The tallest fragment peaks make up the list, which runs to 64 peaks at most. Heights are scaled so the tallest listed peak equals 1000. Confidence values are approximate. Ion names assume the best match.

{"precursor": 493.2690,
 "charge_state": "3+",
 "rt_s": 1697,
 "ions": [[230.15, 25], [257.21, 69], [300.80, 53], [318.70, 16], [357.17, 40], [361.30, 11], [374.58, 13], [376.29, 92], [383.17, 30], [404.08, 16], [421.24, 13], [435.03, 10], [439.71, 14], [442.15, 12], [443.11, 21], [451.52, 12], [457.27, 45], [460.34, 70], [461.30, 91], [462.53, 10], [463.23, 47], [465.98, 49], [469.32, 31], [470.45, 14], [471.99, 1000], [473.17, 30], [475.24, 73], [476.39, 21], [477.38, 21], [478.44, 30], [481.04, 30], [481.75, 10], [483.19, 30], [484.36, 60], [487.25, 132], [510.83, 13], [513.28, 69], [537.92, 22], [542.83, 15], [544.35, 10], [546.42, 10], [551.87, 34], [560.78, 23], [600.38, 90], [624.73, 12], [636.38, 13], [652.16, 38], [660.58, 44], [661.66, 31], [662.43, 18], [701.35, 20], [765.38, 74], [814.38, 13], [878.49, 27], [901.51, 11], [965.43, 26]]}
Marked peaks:
| m/z | ion |
|---|---|
| 376.29 | y1 +K[+229.1629] |
| 513.28 | y2 +H |
| 257.21 | y2^2+ |
| 600.38 | y3 +S |
| 300.80 | y3^2+ |
| 357.17 | y4^2+ +L |
| 765.38 | b4 |
| 383.17 | b4^2+ |
| 878.49 | b5 +L |
| 965.43 | b6 +S |
| 477.38 | a2 |
| 487.25 | y6^2+ or b2-H2O |
Possible sequences:
  [+229.1629]-M[+15.9949]QMELSHK[+229.1629] (75%)
  [+229.1629]-MQM[+15.9949]ELSHK[+229.1629] (25%)
Protein: Mitotic spindle assembly checkpoint protein MAD1 (MAD1L1, Q9Y6D9); Organism: Homo sapiens

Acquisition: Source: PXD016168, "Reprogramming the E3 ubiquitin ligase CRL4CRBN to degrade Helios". The sample was prepared from Homo sapiens. The sample: run type: fraction series; strain: Jurkat; material: cells; health: T-cell acute lymphoblastic leukemia cell line; time: 4 hours; tmt channels: vehicle (DMSO) x3, ALV1 1 µM, ALV2 1 µM; fraction: 7. Enzyme used for proteolysis: trypsin. The mass spectrometer used was Orbitrap Fusion Lumos, with CID as the fragmentation method. Fragments were measured at unit resolution, so match them within 0.5 m/z.